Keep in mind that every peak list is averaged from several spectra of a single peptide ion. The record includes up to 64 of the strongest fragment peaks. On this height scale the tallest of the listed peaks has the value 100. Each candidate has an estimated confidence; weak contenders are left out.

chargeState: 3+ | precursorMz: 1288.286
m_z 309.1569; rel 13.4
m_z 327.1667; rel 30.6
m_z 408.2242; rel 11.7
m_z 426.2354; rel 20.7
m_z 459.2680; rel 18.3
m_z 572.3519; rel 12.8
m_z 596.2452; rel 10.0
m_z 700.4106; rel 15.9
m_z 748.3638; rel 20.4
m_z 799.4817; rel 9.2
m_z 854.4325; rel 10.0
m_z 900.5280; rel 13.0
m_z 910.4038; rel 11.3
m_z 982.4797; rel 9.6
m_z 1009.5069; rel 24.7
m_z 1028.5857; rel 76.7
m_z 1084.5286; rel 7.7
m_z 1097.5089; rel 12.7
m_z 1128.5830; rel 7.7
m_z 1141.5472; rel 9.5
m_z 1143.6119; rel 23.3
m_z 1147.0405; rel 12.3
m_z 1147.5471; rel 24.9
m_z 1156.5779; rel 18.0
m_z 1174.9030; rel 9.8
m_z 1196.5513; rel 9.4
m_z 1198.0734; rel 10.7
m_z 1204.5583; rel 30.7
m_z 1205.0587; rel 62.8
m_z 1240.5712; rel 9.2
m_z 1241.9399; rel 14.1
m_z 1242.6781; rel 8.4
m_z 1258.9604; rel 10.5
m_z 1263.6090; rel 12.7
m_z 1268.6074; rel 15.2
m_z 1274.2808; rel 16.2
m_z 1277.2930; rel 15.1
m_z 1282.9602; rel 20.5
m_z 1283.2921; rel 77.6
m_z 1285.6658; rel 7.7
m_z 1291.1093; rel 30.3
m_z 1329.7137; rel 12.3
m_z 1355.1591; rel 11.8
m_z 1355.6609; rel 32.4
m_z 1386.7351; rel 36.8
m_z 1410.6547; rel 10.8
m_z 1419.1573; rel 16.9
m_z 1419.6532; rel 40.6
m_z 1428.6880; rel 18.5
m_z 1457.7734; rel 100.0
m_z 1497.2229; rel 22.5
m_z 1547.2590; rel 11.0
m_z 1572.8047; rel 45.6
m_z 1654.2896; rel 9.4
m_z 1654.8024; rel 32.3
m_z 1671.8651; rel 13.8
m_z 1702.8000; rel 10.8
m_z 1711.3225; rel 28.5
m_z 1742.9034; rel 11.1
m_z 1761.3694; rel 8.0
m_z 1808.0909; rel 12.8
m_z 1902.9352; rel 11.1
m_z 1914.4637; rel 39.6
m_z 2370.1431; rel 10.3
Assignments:
ion	m/z
y4	459.2680
y5	572.3519
y6	700.4106
y7	799.4817
y8	900.5280
y9	1028.5857
y10	1143.6119
y11	1242.6781
y12	1329.7137
y13	1386.7351
y14	1457.7734
y15	1572.8047
y16	1671.8651
y17	1742.9034
y18	1902.9352
b33++	1702.8000
y25-NH3++	1263.6090
Rank 1: PTT[Phospho]VN[Deamidated]GGTVHFKGEVVNAAC[Carbamidomethyl]AVDAGSVDQTVQLGQVR
Estimated confidence: 35%
Close rivals: PT[Phospho]TVN[Deamidated]GGTVHFKGEVVNAAC[Carbamidomethyl]AVDAGSVDQTVQLGQVR [35%]; PT[Phospho]TVNGGTVHFKGEVVN[Deamidated]AAC[Carbamidomethyl]AVDAGSVDQTVQLGQVR [10%]; PTTVN[Deamidated]GGT[Phospho]VHFKGEVVNAAC[Carbamidomethyl]AVDAGSVDQTVQLGQVR [10%]
These differ only in where the modification sits.

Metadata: The biological material was derived from Escherichia coli. Method used for fragmentation: HCD.